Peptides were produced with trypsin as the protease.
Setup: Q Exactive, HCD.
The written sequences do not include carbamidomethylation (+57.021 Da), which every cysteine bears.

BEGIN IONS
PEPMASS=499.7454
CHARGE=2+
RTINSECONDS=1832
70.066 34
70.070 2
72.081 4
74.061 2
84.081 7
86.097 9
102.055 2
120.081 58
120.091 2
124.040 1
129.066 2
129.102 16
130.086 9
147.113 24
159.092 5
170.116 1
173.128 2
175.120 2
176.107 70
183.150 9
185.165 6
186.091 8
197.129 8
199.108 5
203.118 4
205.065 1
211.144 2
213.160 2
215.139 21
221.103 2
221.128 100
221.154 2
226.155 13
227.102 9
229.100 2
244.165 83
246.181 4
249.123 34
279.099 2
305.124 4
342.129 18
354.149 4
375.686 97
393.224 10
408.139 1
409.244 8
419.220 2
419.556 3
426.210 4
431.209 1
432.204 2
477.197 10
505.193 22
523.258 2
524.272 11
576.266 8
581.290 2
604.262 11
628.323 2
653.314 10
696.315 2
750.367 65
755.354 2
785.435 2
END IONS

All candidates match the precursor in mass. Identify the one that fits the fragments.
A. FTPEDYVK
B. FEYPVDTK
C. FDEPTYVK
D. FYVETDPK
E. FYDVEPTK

Option A, FTPEDYVK.

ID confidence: 0.99
Ion assignments:
m/z 70.066: immonium P
m/z 72.081: immonium V
m/z 74.061: immonium T
m/z 84.081: immonium K-NH3
m/z 102.055: immonium E
m/z 120.081: immonium F
m/z 129.102: y1-H2O+
m/z 130.086: y1-NH3+
m/z 147.113: y1+
m/z 199.108: TP internal
m/z 221.128: a2+
m/z 227.102: PE internal
m/z 246.181: y2+
m/z 249.123: b2+
m/z 279.099: DY internal
m/z 342.129: PED internal
m/z 375.686: y6++
m/z 408.139: EDY internal
m/z 409.244: y3+
m/z 426.210: y7++
m/z 505.193: PEDY internal
m/z 524.272: y4+
m/z 604.262: PEDYV internal
m/z 653.314: y5+
m/z 750.367: y6+